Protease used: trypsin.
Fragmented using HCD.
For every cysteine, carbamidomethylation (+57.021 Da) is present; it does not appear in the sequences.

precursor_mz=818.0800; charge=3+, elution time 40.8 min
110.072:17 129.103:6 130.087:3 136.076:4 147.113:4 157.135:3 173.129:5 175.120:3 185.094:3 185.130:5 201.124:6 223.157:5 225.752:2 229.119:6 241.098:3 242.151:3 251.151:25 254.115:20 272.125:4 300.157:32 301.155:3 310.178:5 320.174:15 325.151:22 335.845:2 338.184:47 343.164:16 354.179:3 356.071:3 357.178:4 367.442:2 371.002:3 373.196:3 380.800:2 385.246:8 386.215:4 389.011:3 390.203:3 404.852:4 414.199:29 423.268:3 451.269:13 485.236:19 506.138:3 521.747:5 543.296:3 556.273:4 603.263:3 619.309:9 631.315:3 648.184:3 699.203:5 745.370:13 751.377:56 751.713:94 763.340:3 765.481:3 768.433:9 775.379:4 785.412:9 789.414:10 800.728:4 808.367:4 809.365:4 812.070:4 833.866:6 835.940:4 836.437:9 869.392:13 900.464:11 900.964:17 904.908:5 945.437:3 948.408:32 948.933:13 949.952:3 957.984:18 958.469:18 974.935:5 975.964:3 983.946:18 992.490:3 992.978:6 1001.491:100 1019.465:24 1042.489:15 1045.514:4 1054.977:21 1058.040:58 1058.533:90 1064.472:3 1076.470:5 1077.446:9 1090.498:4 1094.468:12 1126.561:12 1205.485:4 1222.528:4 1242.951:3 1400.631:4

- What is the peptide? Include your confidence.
  SIHLSDETNLNSPIRPYENPR (good, 90%)

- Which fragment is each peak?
  175.120 → y1
386.215 → y3
775.379 → y6
785.412 → y13^2
835.940 → y14^2
900.464 → y15^2
957.984 → y16^2
1001.491 → y17^2
1058.040 → y18^2
1126.561 → y19^2
751.377 → y19^3
201.124 → b2
338.184 → b3
451.269 → b4
992.490 → y17-18^2
992.978 → y17-17^2
320.174 → b3-18
173.129 → a2
812.070 → prec-18^3
110.072 → imm(H)
136.076 → imm(Y)
751.713 → y19^3 isotope
900.964 → y15^2 isotope
1058.533 → y18^2 isotope